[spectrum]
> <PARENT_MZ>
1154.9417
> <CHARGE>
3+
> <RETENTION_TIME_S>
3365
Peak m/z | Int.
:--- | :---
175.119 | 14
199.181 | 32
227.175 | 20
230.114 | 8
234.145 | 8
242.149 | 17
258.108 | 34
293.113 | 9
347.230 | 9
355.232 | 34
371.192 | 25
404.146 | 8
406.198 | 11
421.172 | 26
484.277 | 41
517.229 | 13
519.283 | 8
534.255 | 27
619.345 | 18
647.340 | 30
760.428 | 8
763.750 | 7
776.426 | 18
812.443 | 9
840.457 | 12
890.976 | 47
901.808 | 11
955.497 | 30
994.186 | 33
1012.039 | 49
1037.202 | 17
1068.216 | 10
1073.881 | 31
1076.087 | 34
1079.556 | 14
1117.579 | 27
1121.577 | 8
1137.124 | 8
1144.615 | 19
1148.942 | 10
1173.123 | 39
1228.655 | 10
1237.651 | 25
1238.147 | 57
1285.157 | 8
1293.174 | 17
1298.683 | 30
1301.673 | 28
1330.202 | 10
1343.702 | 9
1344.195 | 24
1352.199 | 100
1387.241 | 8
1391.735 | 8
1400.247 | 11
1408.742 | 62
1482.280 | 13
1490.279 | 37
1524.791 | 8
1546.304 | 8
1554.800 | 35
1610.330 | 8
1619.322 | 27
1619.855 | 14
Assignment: ILQEYITQEGHKLETGAPRPPATVTNAVSWR (99%)
Mods: none; Molecular formula: C154H244N44O47; Theoretical neutral mass: 3461.8056 Da; Error: -0.7 ppm; Matched intensity: 73%; Protein match: AP-1 complex subunit mu-1 (AP1M1, Q9BXS5); Location: 130-160; Protein's organism: Homo sapiens; Measured neutral mass: 3461.803 Da
What each peak is: 1352.199: y25^2 | 1408.742: y26^2 | 1238.147: y23^2 isotope | 1012.039: y19^2 | 890.976: y17^2 | 484.277: b4 | 1173.123: y22^2 | 1490.279: y27^2 | 1554.800: y28^2 | 1076.087: y20^2 | 258.108: int(QE) | 355.232: b3 | 199.181: a2 | 955.497: y18^2 | 1298.683: y12 | 647.340: b5 | 1301.673: y24^2 | 534.255: int(LQEY) | 421.172: int(QEY) | 1237.651: y23^2 | 371.192: int(LQE) | 227.175: b2 | 1144.615: y21^2 | 776.426: y14^2 | 619.345: a5 | 1293.174: y24-NH3^2 | 242.149: int(LQ) | 175.119: y1 | 1079.556: y29^3 | 840.457: y16^2 | 406.198: int(EYI) | 1148.942: prec-H2O^3 | 293.113: int(EY) | 760.428: b6 | 230.114: int(TQ)

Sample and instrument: Source species: Homo sapiens. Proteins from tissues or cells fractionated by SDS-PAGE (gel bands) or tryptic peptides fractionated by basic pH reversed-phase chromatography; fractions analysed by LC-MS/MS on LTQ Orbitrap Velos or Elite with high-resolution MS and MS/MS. Conditions of this sample: clinical group: histologically normal; time: fetal; material: ovary; extract: basic reversed-phase peptide fractionation; method: basic reversed-phase fractionation, LTQ Orbitrap Elite; fraction: 01. Enzyme: trypsin. Acquired with HCD fragmentation.